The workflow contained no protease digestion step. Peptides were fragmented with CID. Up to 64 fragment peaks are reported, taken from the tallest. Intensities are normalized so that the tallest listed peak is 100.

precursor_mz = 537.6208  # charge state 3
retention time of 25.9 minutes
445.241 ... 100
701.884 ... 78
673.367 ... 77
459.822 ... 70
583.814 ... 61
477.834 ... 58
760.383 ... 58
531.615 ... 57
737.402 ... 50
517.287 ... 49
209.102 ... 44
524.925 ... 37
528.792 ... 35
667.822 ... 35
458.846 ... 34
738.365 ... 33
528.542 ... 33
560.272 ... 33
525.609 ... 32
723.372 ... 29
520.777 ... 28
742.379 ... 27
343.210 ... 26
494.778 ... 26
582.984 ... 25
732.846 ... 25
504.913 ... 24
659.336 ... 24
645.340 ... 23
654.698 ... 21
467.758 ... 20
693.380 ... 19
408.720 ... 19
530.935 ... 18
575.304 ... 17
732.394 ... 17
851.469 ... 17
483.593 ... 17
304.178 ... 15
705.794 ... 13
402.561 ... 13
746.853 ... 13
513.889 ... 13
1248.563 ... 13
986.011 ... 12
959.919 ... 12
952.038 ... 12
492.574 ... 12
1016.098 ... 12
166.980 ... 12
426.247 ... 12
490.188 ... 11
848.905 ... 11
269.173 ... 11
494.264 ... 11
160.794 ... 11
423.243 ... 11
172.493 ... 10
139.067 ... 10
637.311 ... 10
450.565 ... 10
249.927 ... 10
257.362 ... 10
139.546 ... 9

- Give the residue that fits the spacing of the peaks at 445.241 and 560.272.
  The match is aspartate (D): gap 115.031, residue mass 115.027.

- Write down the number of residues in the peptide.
  The peptide is 16 residues long.

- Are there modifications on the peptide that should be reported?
  No modifications to list.

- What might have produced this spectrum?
  HAITATQKTVDGPSGK
Match confidence: firm

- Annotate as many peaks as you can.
  445.241 is y5; 560.272 is y6; 659.336 is y7; 760.383 is y8; 645.340 is y13^2; 701.884 is y14^2; 737.402 is y15^2; 209.102 is b2; 423.243 is b4; 494.264 is b5; 723.372 is b7; 851.469 is b8; 426.247 is b8^2; 583.814 is b11^2; 742.379 is y8-H2O; 693.380 is y14-NH3^2; 304.178 is b3-H2O; 467.758 is b9-H2O^2; 517.287 is b10-H2O^2; 575.304 is b11-NH3^2; 531.615 is parent-H2O^3

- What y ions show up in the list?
  y5, y6, y7, y8, y13, y14 and y15.

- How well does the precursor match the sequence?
  The m/z should be 537.6214 in theory, so the error is -1.1 ppm.

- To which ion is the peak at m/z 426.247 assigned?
  The annotation at m/z 426.247 is b8^2, which stands for the first 8 residues (HAITATQK), charge 2+.